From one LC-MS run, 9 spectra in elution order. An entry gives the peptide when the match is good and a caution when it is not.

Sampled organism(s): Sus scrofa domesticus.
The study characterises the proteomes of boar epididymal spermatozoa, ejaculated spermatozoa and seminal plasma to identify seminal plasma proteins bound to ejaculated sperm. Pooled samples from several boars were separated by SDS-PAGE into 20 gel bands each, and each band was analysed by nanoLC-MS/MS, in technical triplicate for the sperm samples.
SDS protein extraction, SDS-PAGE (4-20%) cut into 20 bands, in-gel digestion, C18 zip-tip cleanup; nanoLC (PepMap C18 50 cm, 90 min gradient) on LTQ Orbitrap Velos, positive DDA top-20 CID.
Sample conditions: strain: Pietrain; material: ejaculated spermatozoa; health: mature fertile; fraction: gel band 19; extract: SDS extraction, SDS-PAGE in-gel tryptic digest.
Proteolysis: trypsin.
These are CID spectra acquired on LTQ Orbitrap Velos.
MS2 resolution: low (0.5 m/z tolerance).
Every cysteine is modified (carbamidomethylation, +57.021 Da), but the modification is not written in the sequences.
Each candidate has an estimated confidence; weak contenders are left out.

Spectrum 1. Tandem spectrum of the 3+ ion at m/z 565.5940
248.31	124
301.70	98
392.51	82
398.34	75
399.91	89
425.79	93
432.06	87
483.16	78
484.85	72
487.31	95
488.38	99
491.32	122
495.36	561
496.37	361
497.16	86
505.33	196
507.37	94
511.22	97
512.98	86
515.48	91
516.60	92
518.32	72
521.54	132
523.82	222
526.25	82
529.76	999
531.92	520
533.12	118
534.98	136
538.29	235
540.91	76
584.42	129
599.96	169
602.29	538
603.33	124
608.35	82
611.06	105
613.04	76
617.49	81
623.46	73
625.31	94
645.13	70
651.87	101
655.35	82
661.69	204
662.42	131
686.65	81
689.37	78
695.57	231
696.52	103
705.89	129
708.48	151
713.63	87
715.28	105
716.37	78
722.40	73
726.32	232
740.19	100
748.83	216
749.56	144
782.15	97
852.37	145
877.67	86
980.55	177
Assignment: TPSCDQYKLP[Oxidation]GCPR
Estimated confidence: unlikely
Also possible: TPSCDQYKLPGCP[Oxidation]R (unlikely)
Measured neutral mass: 1693.760 Da
Labelled peaks (best match): y3 = 432.06; y13+++ = 531.92; y5 = 602.29; y5 13C = 603.33; b11-H2O++ = 623.46; y10++ = 625.31; b6 = 689.37; y6 = 715.28; y12++ = 748.83; b7 = 852.37; b8 = 980.55

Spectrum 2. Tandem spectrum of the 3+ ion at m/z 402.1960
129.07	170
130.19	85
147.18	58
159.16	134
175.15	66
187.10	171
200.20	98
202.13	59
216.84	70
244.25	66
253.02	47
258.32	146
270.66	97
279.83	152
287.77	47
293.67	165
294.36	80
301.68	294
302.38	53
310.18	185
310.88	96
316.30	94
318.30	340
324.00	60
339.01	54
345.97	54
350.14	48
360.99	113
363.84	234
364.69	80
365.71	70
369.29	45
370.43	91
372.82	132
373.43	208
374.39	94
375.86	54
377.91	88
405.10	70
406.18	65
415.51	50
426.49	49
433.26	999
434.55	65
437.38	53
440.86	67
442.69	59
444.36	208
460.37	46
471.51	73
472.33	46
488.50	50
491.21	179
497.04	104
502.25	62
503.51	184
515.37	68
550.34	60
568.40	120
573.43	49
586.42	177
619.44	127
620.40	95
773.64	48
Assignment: AKWEAWN[Deamidated]GNK
Estimated confidence: probable
Modified residues: deamidation on N7; Measured neutral mass: 1203.566 Da
Labelled peaks: y1 = 147.18; Imm-W = 159.16; b2 = 200.20; y2-NH3 = 244.25; b4++ = 258.32; b5++ = 293.67; y5++ = 310.18; y3 = 318.30; y6++ = 345.97; b3-NH3 = 369.29; b6-H2O++ = 377.91; y4 = 433.26; b7++ = 444.36; y8++ = 503.51; b4 = 515.37; b5-H2O = 568.40; b5 = 586.42; y5 = 619.44

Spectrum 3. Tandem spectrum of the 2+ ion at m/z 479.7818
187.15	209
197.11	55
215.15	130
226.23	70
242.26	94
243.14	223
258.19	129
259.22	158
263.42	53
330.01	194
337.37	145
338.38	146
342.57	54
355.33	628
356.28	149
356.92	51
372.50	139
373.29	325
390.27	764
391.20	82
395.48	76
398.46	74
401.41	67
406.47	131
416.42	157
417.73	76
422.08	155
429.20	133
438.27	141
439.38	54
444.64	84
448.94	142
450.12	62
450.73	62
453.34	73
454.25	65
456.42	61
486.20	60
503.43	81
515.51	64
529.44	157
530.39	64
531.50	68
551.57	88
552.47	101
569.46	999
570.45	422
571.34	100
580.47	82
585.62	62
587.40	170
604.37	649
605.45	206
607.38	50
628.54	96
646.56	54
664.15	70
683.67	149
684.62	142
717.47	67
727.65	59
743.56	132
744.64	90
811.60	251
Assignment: KLITINQE
Estimated confidence: confident
Modified residues: none; Measured neutral mass: 957.549 Da
Labelled peaks: b2 = 242.26; y2-H2O = 258.19; b3-H2O = 337.37; b3-NH3 = 338.38; b3 = 355.33; b3 13C = 356.28; y3 = 390.27; y3 13C = 391.20; b4 = 456.42; y4-NH3 = 486.20; y4 = 503.43; b5-NH3 = 552.47; b5 = 569.46; b5 13C = 570.45; y5 = 604.37; y5 13C = 605.45; b6 = 683.67; y6 = 717.47; b7 = 811.60

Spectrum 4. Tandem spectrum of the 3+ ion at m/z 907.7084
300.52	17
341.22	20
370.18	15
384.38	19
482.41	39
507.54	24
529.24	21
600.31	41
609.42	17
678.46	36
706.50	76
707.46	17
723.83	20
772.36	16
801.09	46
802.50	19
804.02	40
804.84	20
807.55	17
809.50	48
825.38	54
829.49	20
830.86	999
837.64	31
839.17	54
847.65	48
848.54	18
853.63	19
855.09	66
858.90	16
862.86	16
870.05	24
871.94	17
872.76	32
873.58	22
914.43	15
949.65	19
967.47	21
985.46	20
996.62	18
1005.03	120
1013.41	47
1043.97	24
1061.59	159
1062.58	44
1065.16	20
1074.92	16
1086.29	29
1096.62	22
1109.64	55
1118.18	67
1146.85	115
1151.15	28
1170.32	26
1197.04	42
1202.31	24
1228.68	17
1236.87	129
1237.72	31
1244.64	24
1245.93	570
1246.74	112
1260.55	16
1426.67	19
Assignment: ACPTGLLCCSASCGNVCM[Oxidation]PPKGHGN
Estimated confidence: probable
Modified residues: oxidation on M18; Organism: Sus scrofa; Measured neutral mass: 2720.103 Da
Labelled peaks: b6 = 600.31; y7 = 706.50; y7 13C = 707.46; y23+++ = 830.86; b16++ = 855.09; y18++ = 1005.03; y9 = 1013.41; y19++ = 1061.59; b20-H2O++ = 1096.62; y20++ = 1118.18; y21++ = 1146.85; y22++ = 1197.04; y23-H2O++ or y23-NH3++ = 1236.87; y23++ = 1245.93

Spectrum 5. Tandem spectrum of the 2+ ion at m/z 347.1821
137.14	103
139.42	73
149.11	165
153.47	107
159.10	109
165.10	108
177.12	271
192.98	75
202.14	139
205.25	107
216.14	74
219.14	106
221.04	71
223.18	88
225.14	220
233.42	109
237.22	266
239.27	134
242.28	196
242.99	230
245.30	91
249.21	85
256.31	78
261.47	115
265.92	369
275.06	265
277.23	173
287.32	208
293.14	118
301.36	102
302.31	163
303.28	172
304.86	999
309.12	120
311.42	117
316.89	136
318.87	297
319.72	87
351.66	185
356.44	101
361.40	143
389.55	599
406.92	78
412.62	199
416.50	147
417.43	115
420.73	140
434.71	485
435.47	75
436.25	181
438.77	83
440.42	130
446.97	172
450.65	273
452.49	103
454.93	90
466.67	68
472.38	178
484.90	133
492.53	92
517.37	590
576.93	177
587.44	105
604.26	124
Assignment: AGIFQSA
Estimated confidence: probable
Modified residues: none; Organism: Sus scrofa; Measured neutral mass: 692.350 Da
Labelled peaks: y2 = 177.12; b3 = 242.28; b5 = 517.37

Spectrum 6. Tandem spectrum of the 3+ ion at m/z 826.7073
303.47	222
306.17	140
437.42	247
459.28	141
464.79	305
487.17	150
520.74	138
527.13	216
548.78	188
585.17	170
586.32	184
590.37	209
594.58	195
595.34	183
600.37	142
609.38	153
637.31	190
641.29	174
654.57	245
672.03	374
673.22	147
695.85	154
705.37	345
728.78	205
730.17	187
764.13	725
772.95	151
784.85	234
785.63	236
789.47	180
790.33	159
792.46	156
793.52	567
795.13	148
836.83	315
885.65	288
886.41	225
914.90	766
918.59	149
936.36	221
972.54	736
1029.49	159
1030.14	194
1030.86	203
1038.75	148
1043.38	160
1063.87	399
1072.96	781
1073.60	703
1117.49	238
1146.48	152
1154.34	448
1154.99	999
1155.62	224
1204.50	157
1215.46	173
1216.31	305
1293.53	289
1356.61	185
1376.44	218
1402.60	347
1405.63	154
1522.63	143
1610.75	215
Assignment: VAYSDDGVSW[Dioxidation]TEYRDQGALEGK
Estimated confidence: unlikely
Measured neutral mass: 2477.100 Da
Labelled peaks: a3 = 306.17; y9++ = 487.17; b12++ = 672.03; b8-H2O = 789.47; y14++ = 836.83; y16++ = 914.90; y18++ = 1029.49; y19++ = 1072.96; y20++ = 1154.99

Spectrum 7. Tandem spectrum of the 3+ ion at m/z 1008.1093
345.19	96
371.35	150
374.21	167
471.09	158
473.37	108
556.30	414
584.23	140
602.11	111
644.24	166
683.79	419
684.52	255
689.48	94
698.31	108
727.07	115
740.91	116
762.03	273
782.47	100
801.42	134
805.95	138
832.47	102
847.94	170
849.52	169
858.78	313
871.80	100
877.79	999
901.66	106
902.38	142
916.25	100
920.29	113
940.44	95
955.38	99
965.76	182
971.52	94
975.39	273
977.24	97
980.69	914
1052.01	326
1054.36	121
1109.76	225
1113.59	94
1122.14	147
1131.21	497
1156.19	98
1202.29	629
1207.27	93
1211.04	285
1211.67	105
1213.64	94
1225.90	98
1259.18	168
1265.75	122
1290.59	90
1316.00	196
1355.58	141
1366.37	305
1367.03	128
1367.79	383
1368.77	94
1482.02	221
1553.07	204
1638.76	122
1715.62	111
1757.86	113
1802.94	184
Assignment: EM[Oxidation]DPICGTNGKSYAN[Deamidated]PCIFCSEKLGR via the M+1 peak
Estimated confidence: possible
Also possible: EM[Oxidation]DPICGTN[Deamidated]GKSYANPCIFCSEKLGR via the M+1 peak (unlikely)
Measured neutral mass: 3021.306 Da (M+1 peak)
Labelled peaks (best match): y3 = 345.19; b3-H2O = 374.21; y4 = 473.37; y11++ = 683.79; y6 = 689.48; b7-H2O = 801.42; y7-NH3 = 832.47; y7 = 849.52; y14++ = 858.78; y23+++ = 877.79; b8-H2O or y15++ = 902.38; y24+++ = 916.25; b8 = 920.29; y9 = 1109.76; y23++ = 1316.00; y12 = 1482.02; y15 = 1802.94

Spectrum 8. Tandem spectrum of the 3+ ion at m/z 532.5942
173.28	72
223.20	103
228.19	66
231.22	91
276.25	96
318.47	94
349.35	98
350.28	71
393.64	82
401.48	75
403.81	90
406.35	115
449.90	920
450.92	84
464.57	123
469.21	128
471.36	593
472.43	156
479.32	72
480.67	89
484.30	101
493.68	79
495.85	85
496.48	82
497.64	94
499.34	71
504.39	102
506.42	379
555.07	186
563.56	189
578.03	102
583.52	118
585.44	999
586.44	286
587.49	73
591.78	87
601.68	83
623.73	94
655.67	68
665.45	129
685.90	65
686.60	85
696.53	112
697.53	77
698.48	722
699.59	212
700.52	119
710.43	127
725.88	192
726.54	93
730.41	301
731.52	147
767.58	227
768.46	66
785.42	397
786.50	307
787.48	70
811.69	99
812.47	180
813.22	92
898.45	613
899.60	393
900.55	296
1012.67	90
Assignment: no confident match
Measured neutral mass: 1594.761 Da

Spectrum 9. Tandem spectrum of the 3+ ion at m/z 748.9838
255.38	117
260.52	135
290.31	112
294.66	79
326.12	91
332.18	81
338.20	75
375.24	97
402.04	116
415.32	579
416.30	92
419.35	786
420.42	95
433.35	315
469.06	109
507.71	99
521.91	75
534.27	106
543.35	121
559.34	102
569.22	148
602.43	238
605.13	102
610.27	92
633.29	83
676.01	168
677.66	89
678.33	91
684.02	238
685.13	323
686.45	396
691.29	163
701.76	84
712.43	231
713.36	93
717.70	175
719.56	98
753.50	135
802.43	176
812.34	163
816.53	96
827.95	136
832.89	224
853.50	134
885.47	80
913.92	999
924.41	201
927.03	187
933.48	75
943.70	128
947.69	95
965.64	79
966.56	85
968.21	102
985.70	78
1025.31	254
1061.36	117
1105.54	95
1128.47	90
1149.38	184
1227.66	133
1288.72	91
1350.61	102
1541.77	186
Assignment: DCVFCELTDSATCPGIPM[Oxidation]R
Estimated confidence: likely
Also possible: DCVFCELTDSATCPGIP[Oxidation]MR (unlikely)
Measured neutral mass: 2243.930 Da
Labelled peaks (best match): b3 = 375.24; y3 = 419.35; y3 13C = 420.42; y6 = 686.45; y13++ = 717.70; b16++ = 913.92; b7 = 924.41; y8 = 947.69; y17++ = 985.70; b8 = 1025.31; y10 = 1105.54; b10 = 1227.66